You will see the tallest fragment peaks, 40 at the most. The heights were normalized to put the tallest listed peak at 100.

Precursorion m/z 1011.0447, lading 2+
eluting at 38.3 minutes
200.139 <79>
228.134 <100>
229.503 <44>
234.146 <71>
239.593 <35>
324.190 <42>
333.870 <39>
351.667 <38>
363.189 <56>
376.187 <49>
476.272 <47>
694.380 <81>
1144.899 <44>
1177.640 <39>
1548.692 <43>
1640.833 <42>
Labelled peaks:
| m/z | ion |
|---|---|
| 234.15 | y2 |
| 363.19 | y3 |
| 476.27 | y4 |
| 694.38 | y6 |
| 1177.64 | y10 |
| 228.13 | b2 |
| 324.19 | b3-NH3 |
| 200.14 | a2 |
| 376.19 | internal IFD |
What it could be:
#1 QVIFDLQQNQIAFIESK: fairly confident
Modified residues: none | Calculated monoisotopic mass: 2020.0629 Da | Mass error: +5.9 ppm | Explained intensity: 66% | Bond coverage: 6 of 16 | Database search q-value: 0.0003 | Neutral mass: 2020.075 Da | Order not shown by the fragments: Q1-V2, I3-Q7, Q8-I11, A12-F13, S16-K17

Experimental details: Protease used: trypsin. The experiment used HCD for fragmentation.